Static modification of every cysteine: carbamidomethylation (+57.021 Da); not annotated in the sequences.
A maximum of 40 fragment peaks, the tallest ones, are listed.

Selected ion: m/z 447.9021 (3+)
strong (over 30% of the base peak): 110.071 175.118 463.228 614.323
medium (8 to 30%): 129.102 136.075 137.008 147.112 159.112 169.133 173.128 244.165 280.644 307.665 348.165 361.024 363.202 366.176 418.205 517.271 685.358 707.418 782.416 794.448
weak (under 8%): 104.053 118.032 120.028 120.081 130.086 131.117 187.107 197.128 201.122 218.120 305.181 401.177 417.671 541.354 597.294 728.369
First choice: HIDPPPAPVQDR (99%)
PTMs: none; Molecular formula: C59H92N18O18; Error: +0.6 ppm; Observed mass: 1340.684 Da; Residues whose order the peaks leave open: H1-D3, Q10-D11
Annotated peaks:
m/z 463.228: b4+
m/z 614.323: y5+
m/z 110.071: immonium H
m/z 175.118: y1+
m/z 280.644: b5++
m/z 366.176: b3+
m/z 418.205: y3+
m/z 517.271: y4+
m/z 307.665: y5++
m/z 782.416: y7+
m/z 169.133: int(PV-CO)
m/z 685.358: y6+
m/z 348.165: b3-H2O+
m/z 363.202: int(PPPA)
m/z 597.294: y5-NH3+
m/z 728.369: b7+
m/z 197.128: int(PV)
m/z 401.177: y3-NH3+

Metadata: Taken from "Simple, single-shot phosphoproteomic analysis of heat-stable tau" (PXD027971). Species listed for the study: Macaca mulatta and Rattus norvegicus. Conditions of this sample: material: dorsolateral prefrontal cortex; time: 15.5 years of age; age group: young; extract: heat-stable fraction, total lysate (unenriched). Digestion was done with trypsin. For these measurements the instrument was Q Exactive.